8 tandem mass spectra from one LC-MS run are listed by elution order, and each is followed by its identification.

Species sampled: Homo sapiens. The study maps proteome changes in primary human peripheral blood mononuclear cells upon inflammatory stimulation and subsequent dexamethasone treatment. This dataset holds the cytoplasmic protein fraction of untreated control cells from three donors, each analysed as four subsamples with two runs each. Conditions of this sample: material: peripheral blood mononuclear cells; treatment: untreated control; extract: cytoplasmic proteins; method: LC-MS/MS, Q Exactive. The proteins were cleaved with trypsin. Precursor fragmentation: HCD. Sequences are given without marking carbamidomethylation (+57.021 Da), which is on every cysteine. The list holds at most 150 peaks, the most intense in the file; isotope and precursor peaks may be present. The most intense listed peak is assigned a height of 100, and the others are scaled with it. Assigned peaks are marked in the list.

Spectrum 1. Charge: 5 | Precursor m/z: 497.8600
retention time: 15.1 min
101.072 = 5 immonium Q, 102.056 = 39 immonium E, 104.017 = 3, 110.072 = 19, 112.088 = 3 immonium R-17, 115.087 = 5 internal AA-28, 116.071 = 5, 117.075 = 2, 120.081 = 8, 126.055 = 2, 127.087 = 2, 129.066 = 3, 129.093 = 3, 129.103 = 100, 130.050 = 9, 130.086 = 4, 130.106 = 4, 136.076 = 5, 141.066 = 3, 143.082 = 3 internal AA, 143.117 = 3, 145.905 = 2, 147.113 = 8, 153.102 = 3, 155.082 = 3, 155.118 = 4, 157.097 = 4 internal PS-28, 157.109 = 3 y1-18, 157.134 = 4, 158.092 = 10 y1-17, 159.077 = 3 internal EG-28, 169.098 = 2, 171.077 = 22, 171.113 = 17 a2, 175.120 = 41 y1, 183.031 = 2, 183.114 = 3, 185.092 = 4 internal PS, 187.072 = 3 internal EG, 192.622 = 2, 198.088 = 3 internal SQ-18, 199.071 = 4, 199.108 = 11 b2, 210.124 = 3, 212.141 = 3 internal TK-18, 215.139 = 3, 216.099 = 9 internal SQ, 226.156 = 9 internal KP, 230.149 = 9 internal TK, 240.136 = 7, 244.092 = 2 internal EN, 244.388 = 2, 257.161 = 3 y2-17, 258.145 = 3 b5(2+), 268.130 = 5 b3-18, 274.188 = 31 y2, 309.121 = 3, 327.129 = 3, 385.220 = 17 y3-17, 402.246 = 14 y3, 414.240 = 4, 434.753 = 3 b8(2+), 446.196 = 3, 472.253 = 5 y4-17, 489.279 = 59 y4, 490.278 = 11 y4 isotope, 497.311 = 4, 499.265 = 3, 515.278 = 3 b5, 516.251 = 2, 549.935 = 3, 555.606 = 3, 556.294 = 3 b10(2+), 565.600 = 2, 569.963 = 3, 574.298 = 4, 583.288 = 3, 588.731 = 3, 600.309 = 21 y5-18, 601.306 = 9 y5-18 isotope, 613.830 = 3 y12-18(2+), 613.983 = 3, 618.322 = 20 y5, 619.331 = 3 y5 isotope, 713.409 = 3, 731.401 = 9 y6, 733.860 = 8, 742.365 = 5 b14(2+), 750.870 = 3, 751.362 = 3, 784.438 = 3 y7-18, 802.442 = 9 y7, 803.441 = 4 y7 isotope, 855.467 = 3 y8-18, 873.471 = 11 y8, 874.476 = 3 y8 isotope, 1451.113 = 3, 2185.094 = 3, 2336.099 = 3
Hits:
* TPSTKPKQENEGGEKAALESQVR as its M+1 isotope (90%)
Stretches of unproven order: T1-P2, S3-K5, P6-Q8, E9-N10, E11-E14

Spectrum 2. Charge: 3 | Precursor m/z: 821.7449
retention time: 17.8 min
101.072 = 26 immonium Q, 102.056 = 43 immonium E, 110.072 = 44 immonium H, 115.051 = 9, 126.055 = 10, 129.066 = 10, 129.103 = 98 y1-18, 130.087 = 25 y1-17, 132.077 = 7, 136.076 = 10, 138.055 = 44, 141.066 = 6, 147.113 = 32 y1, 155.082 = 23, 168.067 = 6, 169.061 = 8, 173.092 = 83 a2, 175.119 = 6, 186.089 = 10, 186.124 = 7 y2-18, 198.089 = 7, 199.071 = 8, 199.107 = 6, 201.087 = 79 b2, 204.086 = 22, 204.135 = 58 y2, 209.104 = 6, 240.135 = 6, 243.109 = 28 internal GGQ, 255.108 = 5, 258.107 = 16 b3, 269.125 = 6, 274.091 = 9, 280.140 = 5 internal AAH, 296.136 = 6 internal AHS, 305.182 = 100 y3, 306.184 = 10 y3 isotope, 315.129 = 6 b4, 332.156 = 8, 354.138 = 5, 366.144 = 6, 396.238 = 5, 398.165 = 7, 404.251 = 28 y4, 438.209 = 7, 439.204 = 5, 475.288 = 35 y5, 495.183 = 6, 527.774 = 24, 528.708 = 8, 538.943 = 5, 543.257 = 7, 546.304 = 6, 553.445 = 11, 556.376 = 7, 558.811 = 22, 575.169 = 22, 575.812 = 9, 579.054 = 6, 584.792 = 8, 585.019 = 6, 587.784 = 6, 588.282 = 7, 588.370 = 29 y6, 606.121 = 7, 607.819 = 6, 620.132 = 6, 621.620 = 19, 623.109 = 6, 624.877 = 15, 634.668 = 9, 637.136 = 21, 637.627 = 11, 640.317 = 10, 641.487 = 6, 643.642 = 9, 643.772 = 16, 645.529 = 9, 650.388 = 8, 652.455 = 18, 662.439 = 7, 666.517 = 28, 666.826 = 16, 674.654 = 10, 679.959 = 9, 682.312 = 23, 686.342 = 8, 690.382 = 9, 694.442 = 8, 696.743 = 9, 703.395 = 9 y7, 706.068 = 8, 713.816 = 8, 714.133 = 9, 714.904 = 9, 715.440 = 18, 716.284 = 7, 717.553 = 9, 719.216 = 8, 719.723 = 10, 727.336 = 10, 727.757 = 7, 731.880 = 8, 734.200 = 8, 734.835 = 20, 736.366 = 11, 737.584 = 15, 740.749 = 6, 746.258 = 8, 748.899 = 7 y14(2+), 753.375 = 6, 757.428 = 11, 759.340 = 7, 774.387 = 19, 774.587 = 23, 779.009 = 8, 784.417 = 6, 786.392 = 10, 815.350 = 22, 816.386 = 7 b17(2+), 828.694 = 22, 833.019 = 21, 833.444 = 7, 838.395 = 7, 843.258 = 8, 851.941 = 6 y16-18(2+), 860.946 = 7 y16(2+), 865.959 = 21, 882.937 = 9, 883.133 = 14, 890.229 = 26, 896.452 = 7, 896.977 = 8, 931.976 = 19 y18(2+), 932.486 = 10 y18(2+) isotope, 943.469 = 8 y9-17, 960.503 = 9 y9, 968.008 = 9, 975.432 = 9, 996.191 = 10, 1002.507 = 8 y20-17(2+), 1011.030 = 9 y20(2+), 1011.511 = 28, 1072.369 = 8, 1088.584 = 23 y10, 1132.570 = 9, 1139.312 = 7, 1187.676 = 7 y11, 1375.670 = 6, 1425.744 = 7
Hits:
* AEGGQSAAAHSAHTVKQEDIAVTGK (99%)
Stretches of unproven order: A1-E2, S6-A7, H10-S11, A12-T14

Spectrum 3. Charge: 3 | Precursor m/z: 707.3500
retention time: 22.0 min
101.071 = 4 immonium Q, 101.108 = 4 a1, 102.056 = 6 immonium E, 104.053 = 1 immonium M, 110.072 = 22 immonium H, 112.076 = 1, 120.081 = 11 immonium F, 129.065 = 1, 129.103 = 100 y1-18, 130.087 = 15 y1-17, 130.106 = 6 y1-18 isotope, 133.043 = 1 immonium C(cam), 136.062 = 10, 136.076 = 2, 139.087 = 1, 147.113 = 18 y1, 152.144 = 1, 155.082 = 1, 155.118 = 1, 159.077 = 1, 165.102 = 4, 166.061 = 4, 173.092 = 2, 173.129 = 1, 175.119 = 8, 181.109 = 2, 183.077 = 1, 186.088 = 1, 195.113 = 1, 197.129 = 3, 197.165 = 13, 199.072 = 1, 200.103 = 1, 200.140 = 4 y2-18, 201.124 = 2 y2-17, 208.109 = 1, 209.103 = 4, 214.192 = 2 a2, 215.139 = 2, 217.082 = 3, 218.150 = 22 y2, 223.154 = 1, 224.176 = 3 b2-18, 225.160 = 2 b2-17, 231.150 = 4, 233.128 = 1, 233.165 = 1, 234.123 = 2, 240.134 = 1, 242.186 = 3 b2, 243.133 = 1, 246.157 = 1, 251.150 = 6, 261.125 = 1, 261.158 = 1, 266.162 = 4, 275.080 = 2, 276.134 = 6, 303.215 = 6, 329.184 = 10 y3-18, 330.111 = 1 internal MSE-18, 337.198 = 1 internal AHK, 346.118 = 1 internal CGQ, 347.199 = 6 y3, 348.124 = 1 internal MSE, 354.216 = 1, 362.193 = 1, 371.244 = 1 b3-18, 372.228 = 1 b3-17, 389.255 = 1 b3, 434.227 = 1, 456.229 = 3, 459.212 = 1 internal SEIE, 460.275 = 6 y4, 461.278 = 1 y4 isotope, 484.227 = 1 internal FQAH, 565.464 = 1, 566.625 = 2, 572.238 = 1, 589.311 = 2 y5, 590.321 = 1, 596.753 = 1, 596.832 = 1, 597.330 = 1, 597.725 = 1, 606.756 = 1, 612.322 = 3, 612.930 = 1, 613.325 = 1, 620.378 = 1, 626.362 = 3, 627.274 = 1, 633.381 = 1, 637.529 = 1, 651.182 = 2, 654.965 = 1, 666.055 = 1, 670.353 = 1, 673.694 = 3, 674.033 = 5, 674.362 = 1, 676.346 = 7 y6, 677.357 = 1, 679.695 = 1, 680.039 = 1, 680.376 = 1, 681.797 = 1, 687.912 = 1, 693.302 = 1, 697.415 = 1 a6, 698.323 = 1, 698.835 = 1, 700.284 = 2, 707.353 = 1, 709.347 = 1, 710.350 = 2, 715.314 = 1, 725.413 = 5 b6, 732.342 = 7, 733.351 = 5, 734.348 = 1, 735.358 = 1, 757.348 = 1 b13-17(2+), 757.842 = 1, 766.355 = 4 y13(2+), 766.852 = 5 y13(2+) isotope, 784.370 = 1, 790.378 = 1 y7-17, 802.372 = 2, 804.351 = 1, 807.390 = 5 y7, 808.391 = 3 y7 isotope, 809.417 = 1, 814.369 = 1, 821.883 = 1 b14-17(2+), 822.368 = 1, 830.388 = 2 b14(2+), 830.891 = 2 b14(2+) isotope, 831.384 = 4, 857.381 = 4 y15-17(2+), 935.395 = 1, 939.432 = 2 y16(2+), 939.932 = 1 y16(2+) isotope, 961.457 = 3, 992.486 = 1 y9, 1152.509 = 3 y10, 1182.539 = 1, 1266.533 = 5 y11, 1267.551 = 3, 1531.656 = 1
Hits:
* KIFQAHKNCGQMSEIEAK as its M+1 isotope (85%)
* KIFQAHKN[Deamidated]CGQMSEIEAK (5%)
Stretches of unproven order: K1-I2, Q4-A5, G10-Q11

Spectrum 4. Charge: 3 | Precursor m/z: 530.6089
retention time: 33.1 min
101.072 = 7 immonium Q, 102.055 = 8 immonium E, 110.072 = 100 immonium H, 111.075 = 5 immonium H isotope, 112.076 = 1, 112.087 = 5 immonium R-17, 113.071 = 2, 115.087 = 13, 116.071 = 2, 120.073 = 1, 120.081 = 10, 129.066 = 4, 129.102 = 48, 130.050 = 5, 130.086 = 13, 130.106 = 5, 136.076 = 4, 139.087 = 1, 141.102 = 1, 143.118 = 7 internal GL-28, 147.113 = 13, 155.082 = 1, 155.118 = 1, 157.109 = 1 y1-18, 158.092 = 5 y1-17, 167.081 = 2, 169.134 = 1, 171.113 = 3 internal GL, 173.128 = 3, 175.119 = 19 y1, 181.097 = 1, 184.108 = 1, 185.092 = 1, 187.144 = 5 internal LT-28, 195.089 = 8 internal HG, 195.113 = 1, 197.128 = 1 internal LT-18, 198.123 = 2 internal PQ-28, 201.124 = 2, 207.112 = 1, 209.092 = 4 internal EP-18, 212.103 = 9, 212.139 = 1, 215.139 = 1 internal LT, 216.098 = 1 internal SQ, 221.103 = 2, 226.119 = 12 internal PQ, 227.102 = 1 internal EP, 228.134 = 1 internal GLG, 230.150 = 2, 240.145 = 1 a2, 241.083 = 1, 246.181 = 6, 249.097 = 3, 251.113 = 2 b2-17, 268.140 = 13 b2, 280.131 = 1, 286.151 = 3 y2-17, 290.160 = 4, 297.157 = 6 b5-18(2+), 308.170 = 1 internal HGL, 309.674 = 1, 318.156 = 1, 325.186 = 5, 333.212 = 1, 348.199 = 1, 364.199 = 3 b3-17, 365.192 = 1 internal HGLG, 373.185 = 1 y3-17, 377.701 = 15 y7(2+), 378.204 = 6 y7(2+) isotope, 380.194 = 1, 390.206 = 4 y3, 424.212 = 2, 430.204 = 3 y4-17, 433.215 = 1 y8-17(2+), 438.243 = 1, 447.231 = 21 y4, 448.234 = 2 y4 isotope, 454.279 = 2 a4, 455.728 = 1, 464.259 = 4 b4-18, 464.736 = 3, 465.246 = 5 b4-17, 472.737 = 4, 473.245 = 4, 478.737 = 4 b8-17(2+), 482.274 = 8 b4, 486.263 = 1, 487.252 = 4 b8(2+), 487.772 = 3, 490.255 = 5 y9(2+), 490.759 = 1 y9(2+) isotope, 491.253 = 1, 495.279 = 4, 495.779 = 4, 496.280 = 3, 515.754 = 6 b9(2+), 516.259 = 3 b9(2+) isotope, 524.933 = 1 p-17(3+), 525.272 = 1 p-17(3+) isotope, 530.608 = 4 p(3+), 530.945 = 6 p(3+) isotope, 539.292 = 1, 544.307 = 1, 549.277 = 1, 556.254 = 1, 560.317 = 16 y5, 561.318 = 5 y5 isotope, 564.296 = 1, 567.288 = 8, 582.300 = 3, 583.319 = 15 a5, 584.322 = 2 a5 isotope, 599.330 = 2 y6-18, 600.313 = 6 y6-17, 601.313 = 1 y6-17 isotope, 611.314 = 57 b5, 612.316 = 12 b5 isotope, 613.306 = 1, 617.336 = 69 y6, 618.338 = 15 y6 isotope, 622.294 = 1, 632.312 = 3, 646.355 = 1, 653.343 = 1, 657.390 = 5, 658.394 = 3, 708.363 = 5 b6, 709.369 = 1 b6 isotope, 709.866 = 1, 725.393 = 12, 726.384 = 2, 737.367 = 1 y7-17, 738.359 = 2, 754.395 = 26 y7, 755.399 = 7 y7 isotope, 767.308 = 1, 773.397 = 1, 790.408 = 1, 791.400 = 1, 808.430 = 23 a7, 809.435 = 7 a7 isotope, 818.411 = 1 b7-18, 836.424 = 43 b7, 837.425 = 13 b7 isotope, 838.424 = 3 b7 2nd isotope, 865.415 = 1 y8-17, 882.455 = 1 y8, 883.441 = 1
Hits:
* [Gln->pyro-Glu]-QRLTEPQHGLGSQR (99%)
Stretches of unproven order: Q1-R2, L3-T4, S12-Q13

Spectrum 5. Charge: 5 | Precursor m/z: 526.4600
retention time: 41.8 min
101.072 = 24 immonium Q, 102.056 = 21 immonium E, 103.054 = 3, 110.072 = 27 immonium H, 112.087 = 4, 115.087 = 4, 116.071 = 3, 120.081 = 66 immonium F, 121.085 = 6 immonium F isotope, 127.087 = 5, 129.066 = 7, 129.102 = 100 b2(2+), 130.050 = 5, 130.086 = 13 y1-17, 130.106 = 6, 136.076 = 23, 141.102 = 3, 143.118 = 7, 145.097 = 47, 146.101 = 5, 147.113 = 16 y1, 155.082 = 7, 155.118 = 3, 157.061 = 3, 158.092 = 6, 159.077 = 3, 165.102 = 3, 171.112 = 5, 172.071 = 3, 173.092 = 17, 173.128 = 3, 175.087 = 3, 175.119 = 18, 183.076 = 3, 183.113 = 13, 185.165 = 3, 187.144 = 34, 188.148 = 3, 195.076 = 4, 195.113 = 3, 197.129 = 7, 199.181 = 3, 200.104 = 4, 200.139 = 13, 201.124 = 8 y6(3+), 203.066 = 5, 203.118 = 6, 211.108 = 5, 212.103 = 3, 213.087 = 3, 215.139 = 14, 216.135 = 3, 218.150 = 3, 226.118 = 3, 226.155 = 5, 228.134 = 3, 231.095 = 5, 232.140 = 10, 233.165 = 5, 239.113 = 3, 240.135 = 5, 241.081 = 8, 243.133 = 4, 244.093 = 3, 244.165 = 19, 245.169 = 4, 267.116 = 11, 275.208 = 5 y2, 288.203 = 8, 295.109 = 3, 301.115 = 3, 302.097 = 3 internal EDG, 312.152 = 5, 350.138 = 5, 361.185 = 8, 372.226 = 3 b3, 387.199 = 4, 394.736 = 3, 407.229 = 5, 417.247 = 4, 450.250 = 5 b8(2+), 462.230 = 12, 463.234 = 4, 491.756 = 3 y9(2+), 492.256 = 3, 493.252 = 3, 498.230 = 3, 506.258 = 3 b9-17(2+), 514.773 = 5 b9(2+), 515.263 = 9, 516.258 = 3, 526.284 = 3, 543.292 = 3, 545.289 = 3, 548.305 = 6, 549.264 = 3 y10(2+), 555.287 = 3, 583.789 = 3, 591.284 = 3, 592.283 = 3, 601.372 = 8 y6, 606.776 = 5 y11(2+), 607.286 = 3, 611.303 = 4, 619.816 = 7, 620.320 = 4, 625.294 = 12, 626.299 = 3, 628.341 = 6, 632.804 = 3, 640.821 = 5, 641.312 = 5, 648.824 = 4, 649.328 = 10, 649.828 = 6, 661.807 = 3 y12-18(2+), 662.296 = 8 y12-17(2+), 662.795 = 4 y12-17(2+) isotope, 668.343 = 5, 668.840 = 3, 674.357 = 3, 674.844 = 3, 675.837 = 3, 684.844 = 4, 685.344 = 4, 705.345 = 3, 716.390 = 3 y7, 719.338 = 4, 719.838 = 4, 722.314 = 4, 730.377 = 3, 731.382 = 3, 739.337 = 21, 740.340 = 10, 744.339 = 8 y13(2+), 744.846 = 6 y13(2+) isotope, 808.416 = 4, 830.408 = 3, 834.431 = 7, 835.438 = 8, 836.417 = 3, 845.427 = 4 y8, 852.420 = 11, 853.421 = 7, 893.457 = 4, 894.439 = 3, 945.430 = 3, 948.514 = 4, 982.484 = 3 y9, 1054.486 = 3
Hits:
* KKDQVTAQEIFQDN[Deamidated]HEDGPTAKK (90%)
Stretches of unproven order: Q4-Q8, F11-Q12, G18-A21

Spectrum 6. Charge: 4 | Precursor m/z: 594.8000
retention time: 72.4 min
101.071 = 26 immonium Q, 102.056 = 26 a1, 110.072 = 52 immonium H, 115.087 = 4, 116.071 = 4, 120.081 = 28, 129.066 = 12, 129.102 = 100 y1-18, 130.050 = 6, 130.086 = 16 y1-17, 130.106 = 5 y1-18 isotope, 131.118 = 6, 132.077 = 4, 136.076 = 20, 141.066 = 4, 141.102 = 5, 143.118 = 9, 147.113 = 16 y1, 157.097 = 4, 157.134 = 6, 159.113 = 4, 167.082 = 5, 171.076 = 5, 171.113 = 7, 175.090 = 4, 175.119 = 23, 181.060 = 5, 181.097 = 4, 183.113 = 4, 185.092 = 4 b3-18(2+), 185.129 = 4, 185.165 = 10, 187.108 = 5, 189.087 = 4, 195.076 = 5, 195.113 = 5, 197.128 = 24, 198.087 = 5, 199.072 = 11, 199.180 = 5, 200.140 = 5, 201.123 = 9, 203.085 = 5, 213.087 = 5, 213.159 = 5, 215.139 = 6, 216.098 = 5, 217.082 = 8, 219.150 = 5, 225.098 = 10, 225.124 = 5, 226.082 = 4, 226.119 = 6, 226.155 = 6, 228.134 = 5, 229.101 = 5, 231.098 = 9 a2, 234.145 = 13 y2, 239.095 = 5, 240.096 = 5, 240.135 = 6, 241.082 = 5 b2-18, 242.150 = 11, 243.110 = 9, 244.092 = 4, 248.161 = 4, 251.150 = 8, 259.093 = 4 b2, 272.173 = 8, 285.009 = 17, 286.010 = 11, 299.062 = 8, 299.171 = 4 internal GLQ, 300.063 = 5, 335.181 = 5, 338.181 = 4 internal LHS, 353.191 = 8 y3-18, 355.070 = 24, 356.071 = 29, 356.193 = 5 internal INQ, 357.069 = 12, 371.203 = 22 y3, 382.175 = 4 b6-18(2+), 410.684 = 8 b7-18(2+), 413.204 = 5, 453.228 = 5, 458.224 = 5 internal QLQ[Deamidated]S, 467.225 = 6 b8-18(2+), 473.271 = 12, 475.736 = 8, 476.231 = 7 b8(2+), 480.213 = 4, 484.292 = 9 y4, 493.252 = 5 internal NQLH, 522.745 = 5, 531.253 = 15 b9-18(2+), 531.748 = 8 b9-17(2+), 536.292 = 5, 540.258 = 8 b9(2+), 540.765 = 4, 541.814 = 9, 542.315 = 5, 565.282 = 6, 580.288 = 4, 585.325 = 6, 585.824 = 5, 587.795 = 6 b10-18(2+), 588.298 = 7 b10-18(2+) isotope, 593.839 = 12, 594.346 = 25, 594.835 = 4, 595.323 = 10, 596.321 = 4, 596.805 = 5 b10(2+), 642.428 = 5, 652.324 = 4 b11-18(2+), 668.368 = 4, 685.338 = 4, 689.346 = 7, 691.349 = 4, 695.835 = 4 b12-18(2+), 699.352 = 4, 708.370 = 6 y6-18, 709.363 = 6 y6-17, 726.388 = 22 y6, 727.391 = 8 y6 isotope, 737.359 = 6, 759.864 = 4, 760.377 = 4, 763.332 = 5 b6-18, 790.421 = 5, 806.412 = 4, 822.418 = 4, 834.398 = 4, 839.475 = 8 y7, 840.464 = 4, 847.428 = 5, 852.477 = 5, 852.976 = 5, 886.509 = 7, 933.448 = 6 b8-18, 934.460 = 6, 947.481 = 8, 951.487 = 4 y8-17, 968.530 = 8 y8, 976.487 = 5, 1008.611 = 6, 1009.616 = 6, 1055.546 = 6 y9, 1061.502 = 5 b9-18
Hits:
* EEKEQHGLQLQ[Deamidated]SEINQLHSK (85%)
* EEKEQHGLQLQSEINQLHSK as its M+1 isotope (15%)
Stretches of unproven order: K3-L8, N15-Q16

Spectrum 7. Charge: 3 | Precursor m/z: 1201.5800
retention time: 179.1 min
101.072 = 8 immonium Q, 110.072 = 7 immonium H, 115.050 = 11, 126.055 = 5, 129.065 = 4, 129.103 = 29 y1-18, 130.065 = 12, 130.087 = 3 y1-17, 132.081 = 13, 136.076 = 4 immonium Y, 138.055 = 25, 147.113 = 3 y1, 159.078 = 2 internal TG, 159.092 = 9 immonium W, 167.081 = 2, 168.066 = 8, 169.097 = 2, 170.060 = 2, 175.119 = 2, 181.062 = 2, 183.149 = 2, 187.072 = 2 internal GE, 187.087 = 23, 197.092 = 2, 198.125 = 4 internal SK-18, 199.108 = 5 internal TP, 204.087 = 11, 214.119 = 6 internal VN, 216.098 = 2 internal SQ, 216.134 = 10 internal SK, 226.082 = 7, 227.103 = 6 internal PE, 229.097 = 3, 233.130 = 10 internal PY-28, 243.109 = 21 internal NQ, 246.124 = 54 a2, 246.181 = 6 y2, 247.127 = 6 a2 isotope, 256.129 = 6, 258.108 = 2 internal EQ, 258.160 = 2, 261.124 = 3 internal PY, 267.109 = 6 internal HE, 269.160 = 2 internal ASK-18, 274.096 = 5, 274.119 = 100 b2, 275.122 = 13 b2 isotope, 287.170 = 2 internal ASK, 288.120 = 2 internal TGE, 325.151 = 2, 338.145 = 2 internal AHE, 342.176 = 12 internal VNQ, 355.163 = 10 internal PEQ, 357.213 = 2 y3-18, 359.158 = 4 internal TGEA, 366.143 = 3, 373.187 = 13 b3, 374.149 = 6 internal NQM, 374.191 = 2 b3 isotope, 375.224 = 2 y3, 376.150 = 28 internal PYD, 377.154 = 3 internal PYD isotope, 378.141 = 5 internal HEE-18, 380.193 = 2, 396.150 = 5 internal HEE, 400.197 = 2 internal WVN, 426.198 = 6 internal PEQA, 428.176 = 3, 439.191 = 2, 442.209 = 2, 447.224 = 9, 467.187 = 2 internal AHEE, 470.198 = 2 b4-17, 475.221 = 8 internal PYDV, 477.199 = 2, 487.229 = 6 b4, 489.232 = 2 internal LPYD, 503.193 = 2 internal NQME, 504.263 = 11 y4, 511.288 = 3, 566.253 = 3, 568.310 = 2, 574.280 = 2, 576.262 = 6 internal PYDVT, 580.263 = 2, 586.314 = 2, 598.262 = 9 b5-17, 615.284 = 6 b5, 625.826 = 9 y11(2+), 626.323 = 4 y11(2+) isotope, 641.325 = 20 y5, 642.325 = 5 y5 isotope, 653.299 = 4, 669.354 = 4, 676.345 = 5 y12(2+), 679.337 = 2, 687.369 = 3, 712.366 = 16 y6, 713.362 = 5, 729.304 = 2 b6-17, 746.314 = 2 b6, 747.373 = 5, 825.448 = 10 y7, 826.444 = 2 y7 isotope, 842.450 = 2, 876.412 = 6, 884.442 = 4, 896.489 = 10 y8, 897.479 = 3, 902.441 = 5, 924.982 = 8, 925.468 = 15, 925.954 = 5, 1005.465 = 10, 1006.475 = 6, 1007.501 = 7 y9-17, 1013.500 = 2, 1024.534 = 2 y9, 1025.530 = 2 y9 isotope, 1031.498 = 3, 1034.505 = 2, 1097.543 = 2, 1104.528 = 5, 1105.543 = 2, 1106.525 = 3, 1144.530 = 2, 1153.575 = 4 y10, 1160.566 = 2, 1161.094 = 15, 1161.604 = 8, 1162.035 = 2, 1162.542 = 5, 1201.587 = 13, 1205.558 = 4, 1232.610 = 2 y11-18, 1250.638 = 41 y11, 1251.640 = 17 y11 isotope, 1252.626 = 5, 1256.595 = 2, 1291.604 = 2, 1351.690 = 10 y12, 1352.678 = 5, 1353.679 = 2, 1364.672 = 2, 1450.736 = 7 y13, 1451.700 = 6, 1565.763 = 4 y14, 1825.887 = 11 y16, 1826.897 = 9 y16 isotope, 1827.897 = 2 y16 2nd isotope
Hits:
* SWVNQMESQTGEASKLPYDVTPEQALAHEEVK as its M+1 isotope (90%)
Stretches of unproven order: S1-W2, E7-L16, P17-Y18

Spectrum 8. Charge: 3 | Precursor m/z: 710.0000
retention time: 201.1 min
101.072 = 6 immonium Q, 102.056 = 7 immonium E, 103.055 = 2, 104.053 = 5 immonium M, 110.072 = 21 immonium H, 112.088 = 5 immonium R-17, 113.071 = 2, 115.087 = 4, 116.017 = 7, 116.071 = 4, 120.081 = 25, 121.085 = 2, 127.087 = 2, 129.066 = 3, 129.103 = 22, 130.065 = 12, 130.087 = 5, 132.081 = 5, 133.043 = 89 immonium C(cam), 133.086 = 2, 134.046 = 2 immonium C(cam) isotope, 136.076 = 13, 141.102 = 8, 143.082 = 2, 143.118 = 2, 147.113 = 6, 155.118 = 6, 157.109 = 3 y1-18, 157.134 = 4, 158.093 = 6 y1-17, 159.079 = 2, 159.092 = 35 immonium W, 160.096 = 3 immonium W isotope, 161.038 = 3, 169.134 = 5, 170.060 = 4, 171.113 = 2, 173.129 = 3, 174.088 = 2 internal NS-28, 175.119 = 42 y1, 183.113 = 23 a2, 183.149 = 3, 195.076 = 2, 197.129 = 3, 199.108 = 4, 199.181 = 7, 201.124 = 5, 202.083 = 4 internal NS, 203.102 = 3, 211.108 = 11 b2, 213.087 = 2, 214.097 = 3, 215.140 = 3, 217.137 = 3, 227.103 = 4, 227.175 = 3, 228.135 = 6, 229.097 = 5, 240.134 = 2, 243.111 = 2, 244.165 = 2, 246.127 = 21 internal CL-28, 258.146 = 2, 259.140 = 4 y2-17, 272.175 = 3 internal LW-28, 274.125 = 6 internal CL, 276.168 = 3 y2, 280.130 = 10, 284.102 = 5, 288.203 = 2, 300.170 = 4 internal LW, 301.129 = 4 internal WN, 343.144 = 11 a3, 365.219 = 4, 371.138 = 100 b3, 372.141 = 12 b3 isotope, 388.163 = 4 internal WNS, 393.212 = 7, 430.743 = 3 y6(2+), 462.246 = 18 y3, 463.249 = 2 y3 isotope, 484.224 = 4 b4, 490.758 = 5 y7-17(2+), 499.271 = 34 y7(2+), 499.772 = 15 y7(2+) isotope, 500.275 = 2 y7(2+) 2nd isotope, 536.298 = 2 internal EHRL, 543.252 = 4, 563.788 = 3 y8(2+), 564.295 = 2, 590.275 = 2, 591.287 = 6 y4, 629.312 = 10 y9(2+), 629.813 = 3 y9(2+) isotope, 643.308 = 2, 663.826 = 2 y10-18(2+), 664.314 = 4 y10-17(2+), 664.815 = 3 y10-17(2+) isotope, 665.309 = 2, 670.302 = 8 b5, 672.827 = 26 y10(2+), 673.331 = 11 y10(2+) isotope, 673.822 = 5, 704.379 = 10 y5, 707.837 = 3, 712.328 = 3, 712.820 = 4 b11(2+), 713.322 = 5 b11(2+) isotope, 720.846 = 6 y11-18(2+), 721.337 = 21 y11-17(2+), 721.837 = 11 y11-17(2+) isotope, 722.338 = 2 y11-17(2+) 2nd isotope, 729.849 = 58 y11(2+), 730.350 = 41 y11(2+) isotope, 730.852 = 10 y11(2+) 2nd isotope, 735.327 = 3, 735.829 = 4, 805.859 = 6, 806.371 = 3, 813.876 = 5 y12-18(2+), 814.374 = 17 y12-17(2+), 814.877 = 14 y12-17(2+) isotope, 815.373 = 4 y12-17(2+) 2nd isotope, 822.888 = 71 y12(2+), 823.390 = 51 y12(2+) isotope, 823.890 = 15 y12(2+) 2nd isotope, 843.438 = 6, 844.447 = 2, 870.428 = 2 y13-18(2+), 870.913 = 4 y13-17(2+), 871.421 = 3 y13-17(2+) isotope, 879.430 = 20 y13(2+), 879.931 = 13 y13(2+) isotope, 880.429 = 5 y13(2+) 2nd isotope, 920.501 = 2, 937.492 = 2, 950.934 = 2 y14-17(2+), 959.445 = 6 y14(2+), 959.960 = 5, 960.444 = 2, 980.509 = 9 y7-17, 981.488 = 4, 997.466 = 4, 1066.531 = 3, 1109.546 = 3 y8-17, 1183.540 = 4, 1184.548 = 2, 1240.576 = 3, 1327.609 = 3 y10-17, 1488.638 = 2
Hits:
* [Gln->pyro-Glu]-QVCLWNSMEHRLEWTR (99%)
Stretches of unproven order: Q1-V2